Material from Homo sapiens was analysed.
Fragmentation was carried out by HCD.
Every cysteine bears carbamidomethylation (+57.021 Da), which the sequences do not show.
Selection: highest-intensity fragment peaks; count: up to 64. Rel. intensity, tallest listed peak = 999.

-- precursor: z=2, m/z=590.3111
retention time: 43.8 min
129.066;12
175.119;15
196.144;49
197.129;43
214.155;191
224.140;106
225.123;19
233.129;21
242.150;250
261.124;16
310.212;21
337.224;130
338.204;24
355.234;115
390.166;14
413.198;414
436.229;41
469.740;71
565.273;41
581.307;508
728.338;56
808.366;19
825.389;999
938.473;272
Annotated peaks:
y1	175.119
a2	214.155
b2-H2O	224.140
b2-NH3	225.123
internal PY-CO	233.129
b2	242.150
internal PY	261.124
b3-H2O	337.224
b3-NH3	338.204
b3	355.234
internal PYE	390.166
y6(2+)	413.198
y3	436.229
y7(2+)	469.740
y4	565.273
precursor-H2O(2+)	581.307
y5	728.338
y6-NH3	808.366
y6	825.389
y7	938.473
Best match: QIIPYEFNR
Estimated probability: 99%
Calculated mass: 1178.6084 Da
Error: -0.6 ppm
Explained intensity: 96%
Bonds covered: 6 of 8
Protein's organism: Homo sapiens